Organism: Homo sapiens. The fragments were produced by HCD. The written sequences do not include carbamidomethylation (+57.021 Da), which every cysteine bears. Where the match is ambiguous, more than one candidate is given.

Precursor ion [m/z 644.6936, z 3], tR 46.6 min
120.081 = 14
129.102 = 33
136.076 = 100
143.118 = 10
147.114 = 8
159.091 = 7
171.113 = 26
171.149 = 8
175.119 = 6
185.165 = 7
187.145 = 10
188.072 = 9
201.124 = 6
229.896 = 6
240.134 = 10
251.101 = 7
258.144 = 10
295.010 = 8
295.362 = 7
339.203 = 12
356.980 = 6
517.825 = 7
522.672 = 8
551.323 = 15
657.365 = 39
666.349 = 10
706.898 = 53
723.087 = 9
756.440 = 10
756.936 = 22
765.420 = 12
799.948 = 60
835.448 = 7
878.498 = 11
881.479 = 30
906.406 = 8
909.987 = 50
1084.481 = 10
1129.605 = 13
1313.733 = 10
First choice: LGYSVVAINHIVDFKEK - 80%; IGYSVVAINHIVDFKEK - 20%
Observed mass: 1931.059 Da
Annotated peaks (best match): {"immonium F": 120.081, "y1-H2O": 129.102, "immonium Y": 136.076, "a2": 143.118, "y1": 147.114, "b2": 171.113, "int. YS": 251.101, "y2-H2O": 258.144, "y4": 551.323, "y11++": 657.365, "y5": 666.349, "y12++": 706.898, "y13++": 756.440, "y6": 765.420, "y14++": 799.948, "y7": 878.498, "y15++": 881.479, "y16++": 909.987, "y9": 1129.605, "y11": 1313.733}